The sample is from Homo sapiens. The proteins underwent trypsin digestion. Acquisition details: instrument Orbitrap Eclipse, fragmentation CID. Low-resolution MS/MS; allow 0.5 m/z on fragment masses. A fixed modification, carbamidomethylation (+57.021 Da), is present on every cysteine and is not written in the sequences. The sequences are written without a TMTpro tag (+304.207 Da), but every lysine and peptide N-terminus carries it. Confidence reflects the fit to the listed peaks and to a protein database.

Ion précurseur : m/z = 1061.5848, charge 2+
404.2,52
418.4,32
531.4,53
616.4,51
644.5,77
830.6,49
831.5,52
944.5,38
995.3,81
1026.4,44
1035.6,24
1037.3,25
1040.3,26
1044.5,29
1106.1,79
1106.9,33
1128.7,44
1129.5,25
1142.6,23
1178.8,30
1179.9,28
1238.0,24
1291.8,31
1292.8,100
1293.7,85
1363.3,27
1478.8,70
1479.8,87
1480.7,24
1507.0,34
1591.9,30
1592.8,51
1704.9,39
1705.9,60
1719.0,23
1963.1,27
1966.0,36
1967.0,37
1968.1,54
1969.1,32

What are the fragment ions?
404.2	y4
831.5	y8
944.5	y9
1292.8	y12
1478.8	y13
1591.9	y14
1704.9	y15
418.4	b1
531.4	b2
644.5	b3
830.6	b4
1178.8	b7
1291.8	b8
1507.0	b10
1719.0	b12
616.4	y6 or a3
1293.7	y12 isotope

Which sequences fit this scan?
- LLLWGYQLSQPDAASR (firm)

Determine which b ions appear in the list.
b1, b2, b3, b4, b7, b8, b10 and b12.